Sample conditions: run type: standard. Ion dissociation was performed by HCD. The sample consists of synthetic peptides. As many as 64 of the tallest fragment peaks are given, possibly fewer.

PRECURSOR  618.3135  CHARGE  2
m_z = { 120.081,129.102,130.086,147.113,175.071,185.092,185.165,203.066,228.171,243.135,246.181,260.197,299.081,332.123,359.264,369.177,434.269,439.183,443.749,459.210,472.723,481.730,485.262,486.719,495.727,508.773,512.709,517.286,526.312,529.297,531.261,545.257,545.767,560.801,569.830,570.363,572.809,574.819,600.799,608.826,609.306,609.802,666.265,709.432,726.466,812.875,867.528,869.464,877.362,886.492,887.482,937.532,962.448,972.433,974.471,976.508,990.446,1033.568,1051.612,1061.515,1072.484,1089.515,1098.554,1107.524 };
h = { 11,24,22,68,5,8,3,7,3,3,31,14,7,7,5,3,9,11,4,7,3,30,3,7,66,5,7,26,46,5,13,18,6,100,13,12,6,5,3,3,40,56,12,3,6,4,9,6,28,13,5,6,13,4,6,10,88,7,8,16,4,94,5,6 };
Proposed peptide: DSFC(cam)RPNLVK
Est. probability: 0.99
Other possibilities: none in contention
PTMs: carbamidomethylation on C4
Chemical formula: C53H86N16O16S
Monoisotopic mass: 1234.6128 Da
Mass error: -0.3 ppm
Observed mass: 1234.612 Da
Order taken from the database: P6-N7
Annotated peaks: {"y1": 147.113, "y2": 246.181, "y3": 359.264, "y5": 570.363, "y6": 726.466, "y7": 886.492, "y7(2+)": 443.749, "y8": 1033.568, "y8(2+)": 517.286, "y9(2+)": 560.801, "b2": 203.066, "b5": 666.265, "b7": 877.362, "b7(2+)": 439.183, "b8": 990.446, "b8(2+)": 495.727, "b9": 1089.515, "b9(2+)": 545.257, "y1-18": 129.102, "y1-17": 130.086, "y2-18": 228.171, "y6-17": 709.432, "y7-17": 869.464, "y8-17(2+)": 508.773, "b3-18": 332.123, "b8-18": 972.433, "b8-18(2+)": 486.719, "b9-17": 1072.484, "a2": 175.071, "a8": 962.448, "a9": 1061.515, "precursor-18(2+)": 609.306, "precursor-17(2+)": 609.802, "F immonium": 120.081}